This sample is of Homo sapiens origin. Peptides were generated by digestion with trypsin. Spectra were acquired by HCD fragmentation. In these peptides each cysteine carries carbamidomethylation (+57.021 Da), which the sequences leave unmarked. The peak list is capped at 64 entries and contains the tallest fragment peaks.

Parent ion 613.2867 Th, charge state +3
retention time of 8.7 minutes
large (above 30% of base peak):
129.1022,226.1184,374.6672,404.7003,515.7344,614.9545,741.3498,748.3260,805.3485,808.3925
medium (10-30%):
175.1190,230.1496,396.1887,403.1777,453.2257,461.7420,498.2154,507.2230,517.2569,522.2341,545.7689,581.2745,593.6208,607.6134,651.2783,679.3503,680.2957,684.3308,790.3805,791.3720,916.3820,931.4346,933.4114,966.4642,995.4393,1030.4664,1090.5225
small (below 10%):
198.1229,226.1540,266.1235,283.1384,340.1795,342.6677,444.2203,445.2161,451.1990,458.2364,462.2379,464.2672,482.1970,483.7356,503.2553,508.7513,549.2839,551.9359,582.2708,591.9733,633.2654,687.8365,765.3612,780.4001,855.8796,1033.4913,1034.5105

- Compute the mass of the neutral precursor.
  The m/z less the proton mass (1.00728), all multiplied by 3, is 1836.838 Da.

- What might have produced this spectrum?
  1) KPTHSQEPQGPEAM(+15.99)ER, 99%

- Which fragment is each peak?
  175.1190,y(1)
198.1229,internal-PQ-CO
226.1184,internal-PQ
226.1540,b(2)
283.1384,internal-PQG
340.1795,b(6)++
342.6677,y(6)-CH4SO++
374.6672,y(6)++
396.1887,b(7)-NH3++
403.1777,y(7)++
404.7003,b(7)++
444.2203,b(8)-H2O++
451.1990,y(3)
453.2257,b(8)++
458.2364,y(4)-CH4SO
464.2672,b(4)
482.1970,internal-HSQE
483.7356,y(9)-CH4SO++
507.2230,y(9)-NH3++
508.7513,b(9)-NH3++
515.7344,y(9)++
517.2569,b(9)++
522.2341,y(4)
545.7689,b(10)++
607.6134,p-NH3+++
633.2654,y(5)-H2O
651.2783,y(5)
679.3503,b(6)
680.2957,internal-PTHSQE
684.3308,y(6)-CH4SO
741.3498,y(7)-CH4SO
748.3260,y(6)
780.4001,a(7)
790.3805,b(7)-H2O
791.3720,b(7)-NH3
805.3485,y(7)
808.3925,b(7)
916.3820,y(8)-NH3
933.4114,y(8)
966.4642,y(9)-CH4SO
1030.4664,y(9)
1033.4913,b(9)
1090.5225,b(10)

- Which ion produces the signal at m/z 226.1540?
  At m/z 226.1540 the ion is b(2), which denotes the first 2 residues (KP), charge 1+.

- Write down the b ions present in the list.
  b2, b4, b6, b7, b8, b9 and b10.

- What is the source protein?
  DNA-directed RNA polymerase I subunit RPA1 (POLR1A, O95602), residues 1485 to 1500.

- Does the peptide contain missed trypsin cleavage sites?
  No site was missed.